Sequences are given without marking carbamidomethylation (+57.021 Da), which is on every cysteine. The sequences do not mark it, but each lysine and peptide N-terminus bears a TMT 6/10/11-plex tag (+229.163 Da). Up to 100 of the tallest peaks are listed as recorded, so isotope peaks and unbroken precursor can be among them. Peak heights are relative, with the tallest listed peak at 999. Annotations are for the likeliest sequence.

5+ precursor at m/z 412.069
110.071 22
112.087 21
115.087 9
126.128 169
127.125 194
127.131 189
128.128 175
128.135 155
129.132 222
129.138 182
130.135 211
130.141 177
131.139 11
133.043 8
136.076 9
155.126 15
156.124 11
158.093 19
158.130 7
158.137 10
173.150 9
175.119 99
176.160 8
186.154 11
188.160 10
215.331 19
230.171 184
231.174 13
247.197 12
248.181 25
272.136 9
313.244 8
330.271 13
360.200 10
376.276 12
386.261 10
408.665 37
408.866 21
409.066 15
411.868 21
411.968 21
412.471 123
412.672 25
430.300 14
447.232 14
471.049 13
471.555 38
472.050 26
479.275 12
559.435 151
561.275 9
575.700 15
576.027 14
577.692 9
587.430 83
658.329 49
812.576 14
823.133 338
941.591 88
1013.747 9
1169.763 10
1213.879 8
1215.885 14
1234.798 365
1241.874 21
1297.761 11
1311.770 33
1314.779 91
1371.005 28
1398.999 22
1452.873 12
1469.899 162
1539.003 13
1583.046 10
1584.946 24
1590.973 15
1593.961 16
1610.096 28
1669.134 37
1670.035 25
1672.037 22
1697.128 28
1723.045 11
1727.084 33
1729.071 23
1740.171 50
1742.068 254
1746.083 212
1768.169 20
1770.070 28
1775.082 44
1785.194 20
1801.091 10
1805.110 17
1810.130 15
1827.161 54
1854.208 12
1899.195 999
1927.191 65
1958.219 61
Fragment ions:
175.119,y_1
360.200,y_3
447.232,y_4
561.275,y_5
658.329,y_6
1469.899,y_9
587.430,b_1
1398.999,b_4
1610.096,b_6
1697.128,b_7
1768.169,b_8
158.093,y_1-NH3
272.136,y_2-NH3
1452.873,y_9-NH3
559.435,a_1
1013.747,a_3
1371.005,a_4
1669.134,a_7
1740.171,a_8
408.665,precursor-NH3^5+
112.087,R-NH3 immonium
230.171,whole tag
126.128,reporter ion
127.125,reporter ion
127.131,reporter ion
128.128,reporter ion
128.135,reporter ion
129.132,reporter ion
129.138,reporter ion
130.135,reporter ion
130.141,reporter ion
131.139,reporter ion
231.174,whole tag 13C
408.866,precursor-NH3^5+ 13C
409.066,precursor-NH3^5+ 13C2
Potential peptides:
* KPKKPNSANR	near certain
Intensity explained: 44%
Protein match: Small ribosomal subunit protein uS12m (MRPS12, O15235)
Species: Homo sapiens
Order not shown by the fragments: P2-K4

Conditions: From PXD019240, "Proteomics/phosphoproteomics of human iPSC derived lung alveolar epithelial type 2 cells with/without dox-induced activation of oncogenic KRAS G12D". Source species: Homo sapiens. The sample: strain: iPSC line with NKX2-1 GFP and SFTPC tdTomato reporters; material: iPSC-derived alveolar epithelial type 2 cells; genotype: doxycycline-inducible KRAS G12D in AAVS1; extract: whole proteome; tmt mix: doxycycline vs vehicle. The digest was prepared with trypsin. Tandem mass spectra were obtained on Q Exactive HF-X. These are deconvoluted peaks, so an ion of higher charge, the precursor included, can appear at its 1+ m/z.